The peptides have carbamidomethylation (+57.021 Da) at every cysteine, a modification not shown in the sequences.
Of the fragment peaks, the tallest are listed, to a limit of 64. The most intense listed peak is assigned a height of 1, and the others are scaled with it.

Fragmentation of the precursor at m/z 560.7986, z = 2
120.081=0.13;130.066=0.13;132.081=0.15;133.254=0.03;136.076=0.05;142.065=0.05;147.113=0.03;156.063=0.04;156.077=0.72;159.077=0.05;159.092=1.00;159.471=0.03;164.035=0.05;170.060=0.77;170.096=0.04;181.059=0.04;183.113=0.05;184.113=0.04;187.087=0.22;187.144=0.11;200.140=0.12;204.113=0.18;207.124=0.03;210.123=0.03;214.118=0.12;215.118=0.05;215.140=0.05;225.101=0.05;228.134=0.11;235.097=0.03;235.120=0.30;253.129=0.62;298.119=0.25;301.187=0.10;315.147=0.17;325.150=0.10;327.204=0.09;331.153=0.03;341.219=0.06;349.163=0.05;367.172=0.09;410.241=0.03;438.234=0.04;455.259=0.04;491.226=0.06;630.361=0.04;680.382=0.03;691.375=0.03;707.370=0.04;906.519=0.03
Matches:
- WQVNLINPH (almost certain, 99%)
Calculated mass: 1119.5825 Da
Explained intensity: 56%
Protein's organism: Proteus mirabilis
Neutral mass: 1119.583 Da
Ions assigned:
120.081=0.13 (?);130.066=0.13 (?);132.081=0.15 (?);133.254=0.03 (?);136.076=0.05 (?);142.065=0.05 (?);147.113=0.03 (?);156.063=0.04 (?);156.077=0.72 (y1);159.077=0.05 (?);159.092=1.00 (immonium W);159.471=0.03 (?);164.035=0.05 (?);170.060=0.77 (?);170.096=0.04 (?);181.059=0.04 (?);183.113=0.05 (?);184.113=0.04 (?);187.087=0.22 (?);187.144=0.11 (?);200.140=0.12 (internal QV-CO);204.113=0.18 (?);207.124=0.03 (?);210.123=0.03 (?);214.118=0.12 (internal VN);215.118=0.05 (?);215.140=0.05 (?);225.101=0.05 (?);228.134=0.11 (internal QV);235.097=0.03 (?);235.120=0.30 (y2-H2O);253.129=0.62 (y2);298.119=0.25 (b2-NH3);301.187=0.10 (?);315.147=0.17 (b2);325.150=0.10 (?);327.204=0.09 (internal VNL);331.153=0.03 (?);341.219=0.06 (internal NLI);349.163=0.05 (y3-H2O);367.172=0.09 (y3);410.241=0.03 (?);438.234=0.04 (?);455.259=0.04 (internal QVNL);491.226=0.06 (?);630.361=0.04 (?);680.382=0.03 (?);691.375=0.03 (?);707.370=0.04 (?);906.519=0.03 (?)

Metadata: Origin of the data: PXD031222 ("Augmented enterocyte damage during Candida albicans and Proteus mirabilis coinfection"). Organisms in this study: Candida albicans and Proteus mirabilis HI4320. Sample conditions: strain: HI4320; medium: KBM cell culture medium; treatment: none (unconditioned medium); time: 5 h. Protein digestion was performed with trypsin. The instrument used was Q Exactive HF.